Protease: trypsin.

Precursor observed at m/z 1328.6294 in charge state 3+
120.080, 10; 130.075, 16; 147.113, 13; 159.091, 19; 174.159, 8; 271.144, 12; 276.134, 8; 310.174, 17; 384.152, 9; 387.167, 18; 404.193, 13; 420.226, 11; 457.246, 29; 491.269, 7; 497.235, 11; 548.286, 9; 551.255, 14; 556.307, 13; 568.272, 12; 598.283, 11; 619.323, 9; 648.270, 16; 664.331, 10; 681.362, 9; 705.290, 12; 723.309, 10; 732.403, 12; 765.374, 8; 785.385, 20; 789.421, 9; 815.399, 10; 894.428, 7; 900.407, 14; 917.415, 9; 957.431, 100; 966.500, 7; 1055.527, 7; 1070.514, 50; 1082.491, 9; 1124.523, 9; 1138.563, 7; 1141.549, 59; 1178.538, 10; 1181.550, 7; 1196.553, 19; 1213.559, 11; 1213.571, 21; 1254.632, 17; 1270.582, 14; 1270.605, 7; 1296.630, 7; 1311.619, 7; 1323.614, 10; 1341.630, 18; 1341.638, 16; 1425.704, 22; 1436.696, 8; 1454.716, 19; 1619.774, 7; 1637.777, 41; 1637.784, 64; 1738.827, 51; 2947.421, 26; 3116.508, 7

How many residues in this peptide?
Length: 37 residues.

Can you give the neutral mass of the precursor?
3982.866 Da, i.e. (m/z − 1.00728) × 3.

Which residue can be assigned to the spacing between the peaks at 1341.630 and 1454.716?
It works out to 113.086, which fits leucine or isoleucine (L/I) (residue mass 113.084).

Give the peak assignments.
147.113 → y1
310.174 → y2
457.246 → y3
556.307 → y4
785.385 → y6
900.407 → y7
957.431 → y8
1070.514 → y9
1141.549 → y10
1254.632 → y11
1425.704 → y13
1637.784 → y15
1738.827 → y16
276.134 → b2
404.193 → b3
551.255 → b4
723.309 → b6
917.415 → b8
1213.559 → b11
1270.582 → b12
1341.630 → b13
1454.716 → b14
1619.774 → y15-H2O
387.167 → b3-NH3
648.270 → b5-H2O
705.290 → b6-H2O
1124.523 → b10-H2O
1196.553 → b11-NH3
1323.614 → b13-H2O
1436.696 → b14-H2O
384.152 → int PDGN
420.226 → int PPPQ
497.235 → int PDGNL
548.286 → int PPPQAG
568.272 → int PDGNLA
120.080 → imm. F
159.091 → imm. W

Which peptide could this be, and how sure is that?
QFQFDGPPPQAGAIYANGWSITPDGNLAIGDNDVFYK
Confidence in the match: confident

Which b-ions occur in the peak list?
b2, b3, b4, b6, b8, b11, b12, b13 and b14.

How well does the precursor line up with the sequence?
The expected m/z is 1328.6340, making the error -3.5 ppm.

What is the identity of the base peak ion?
Peak at m/z 957.431, assigned y8: the last 8 residues (GDNDVFYK), charge 1+.